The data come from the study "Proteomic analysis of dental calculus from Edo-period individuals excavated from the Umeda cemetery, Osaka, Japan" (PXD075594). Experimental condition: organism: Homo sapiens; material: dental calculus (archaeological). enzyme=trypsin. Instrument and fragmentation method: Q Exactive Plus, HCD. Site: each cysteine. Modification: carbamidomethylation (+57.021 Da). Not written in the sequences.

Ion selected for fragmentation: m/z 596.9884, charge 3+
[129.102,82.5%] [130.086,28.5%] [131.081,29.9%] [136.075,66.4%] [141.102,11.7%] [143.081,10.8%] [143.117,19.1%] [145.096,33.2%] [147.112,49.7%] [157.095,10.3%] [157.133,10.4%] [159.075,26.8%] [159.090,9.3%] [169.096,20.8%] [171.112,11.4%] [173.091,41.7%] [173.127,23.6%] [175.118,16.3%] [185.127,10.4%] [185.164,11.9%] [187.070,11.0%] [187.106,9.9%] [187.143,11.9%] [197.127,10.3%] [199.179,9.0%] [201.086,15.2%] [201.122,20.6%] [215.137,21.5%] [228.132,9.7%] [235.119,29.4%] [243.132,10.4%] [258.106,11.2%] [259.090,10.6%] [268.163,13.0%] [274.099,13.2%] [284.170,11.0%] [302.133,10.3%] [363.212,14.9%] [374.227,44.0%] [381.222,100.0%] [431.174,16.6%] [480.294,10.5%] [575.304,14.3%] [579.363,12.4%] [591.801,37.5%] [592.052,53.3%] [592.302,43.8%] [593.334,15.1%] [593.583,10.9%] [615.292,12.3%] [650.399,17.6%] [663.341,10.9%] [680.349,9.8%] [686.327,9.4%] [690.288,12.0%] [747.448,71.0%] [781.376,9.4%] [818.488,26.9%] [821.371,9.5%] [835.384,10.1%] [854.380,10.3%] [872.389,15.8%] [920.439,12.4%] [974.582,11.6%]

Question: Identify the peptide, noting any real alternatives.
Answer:
- TAEEIAAEGVAPAVVPHK	0.99

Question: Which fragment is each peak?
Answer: {"129.102": "y1-H2O", "130.086": "y1-NH3", "145.096": "a2", "147.112": "y1", "173.091": "b2", "228.132": "internal GVA", "258.106": "internal AEG", "268.163": "internal VAP", "284.170": "y2", "302.133": "b3", "363.212": "y3-H2O", "374.227": "y7(2+)", "381.222": "y3", "431.174": "b4", "480.294": "y4", "579.363": "y5", "615.292": "b6", "650.399": "y6", "686.327": "b7", "747.448": "y7", "818.488": "y8", "854.380": "b9-H2O", "872.389": "b9", "974.582": "y10"}

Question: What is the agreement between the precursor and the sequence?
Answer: With a calculated m/z of 596.9879, the error comes to +0.9 ppm.

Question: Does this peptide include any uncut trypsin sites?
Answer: No.

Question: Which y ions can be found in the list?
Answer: y1, y2, y3, y4, y5, y6, y7, y8 and y10.

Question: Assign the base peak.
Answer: You are looking at y3 at m/z 381.222, which corresponds to the last 3 residues (PHK), charge 1+.